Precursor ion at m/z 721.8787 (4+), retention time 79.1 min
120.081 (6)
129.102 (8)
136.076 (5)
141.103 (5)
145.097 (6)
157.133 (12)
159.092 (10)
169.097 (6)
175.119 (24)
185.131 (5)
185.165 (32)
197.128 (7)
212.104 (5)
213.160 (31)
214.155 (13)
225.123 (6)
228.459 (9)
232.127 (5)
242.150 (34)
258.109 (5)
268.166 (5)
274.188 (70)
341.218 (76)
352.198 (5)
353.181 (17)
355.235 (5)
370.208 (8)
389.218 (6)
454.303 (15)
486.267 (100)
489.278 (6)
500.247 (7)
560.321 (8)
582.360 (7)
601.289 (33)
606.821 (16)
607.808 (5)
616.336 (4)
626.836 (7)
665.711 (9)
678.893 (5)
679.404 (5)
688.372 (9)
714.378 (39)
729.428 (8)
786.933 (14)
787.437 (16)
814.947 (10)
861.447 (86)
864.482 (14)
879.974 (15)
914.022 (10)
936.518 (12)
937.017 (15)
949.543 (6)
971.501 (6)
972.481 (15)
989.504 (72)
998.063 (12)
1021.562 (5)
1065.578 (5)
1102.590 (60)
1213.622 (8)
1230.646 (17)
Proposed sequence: ALQECPNSGILWSEAIFLEARPQRR (90%)
Elemental formula: C127H202N38O37S | Monoisotopic mass: 2883.4814 Da | Precursor error: +1.5 ppm | Backbone bonds with an ion: 8 of 24 | Protein's organism: Homo sapiens | Stretches of unproven order: A1-L2, Q3-S8, G9-I10, S13-E14, A15-P22, Q23-R24
Fragment assignments:
| m/z | ion |
|---|---|
| 175.119 | y1 |
| 787.437 | y13^2 isotope |
| 937.017 | y15^2 isotope |
| 879.974 | y14^2 |
| 786.933 | y13^2 |
| 157.133 | a2 |
| 936.518 | y15^2 |
| 159.092 | imm. W |
| 1213.622 | b22^2 |
| 120.081 | imm. F |
| 185.131 | b2 |
| 678.893 | y11^2 |
| 1021.562 | y17^2 |

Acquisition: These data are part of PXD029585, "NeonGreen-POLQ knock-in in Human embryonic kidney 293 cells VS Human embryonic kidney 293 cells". This one is from Homo sapiens. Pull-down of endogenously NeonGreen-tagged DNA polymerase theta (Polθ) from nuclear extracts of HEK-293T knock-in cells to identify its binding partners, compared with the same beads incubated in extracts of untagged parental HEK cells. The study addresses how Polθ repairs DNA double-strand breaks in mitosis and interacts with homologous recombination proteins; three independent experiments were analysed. The sample: strain: HEK-293T; material: nuclear extract; extract: mNeonGreen-Trap immunoprecipitation. Protein cleavage by trypsin. Instrument = Orbitrap Exploris 480; fragmentation = HCD.